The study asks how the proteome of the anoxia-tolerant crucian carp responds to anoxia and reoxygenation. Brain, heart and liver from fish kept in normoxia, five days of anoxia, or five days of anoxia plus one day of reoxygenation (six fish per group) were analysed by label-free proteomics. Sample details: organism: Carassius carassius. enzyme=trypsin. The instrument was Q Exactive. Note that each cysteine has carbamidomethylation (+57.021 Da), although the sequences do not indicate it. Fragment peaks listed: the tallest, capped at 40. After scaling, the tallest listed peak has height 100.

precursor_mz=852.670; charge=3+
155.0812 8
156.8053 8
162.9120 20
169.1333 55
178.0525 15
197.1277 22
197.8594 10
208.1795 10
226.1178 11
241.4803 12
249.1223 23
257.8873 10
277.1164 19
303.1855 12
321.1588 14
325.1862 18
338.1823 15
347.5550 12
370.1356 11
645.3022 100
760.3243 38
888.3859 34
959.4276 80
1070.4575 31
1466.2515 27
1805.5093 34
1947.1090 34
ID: FEEEDDDDDYPVQAQDGSYYR - 0.90
PTMs: none; Calculated monoisotopic mass: 2554.9885 Da; Share of listed intensity explained: 66%; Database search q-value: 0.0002; Measured neutral mass: 2554.988 Da; Stretches of unproven order: F1-E2, E3-Q13, G17-Y19, Y20-R21
Annotated peaks: 338.18 -> y2; 645.30 -> y5; 760.32 -> y6; 888.39 -> y7; 959.43 -> y8; 277.12 -> b2; 321.16 -> y2-NH3; 1070.46 -> y9-NH3; 249.12 -> a2; 169.13 -> internal PV-CO; 197.13 -> internal PV; 325.19 -> internal PVQ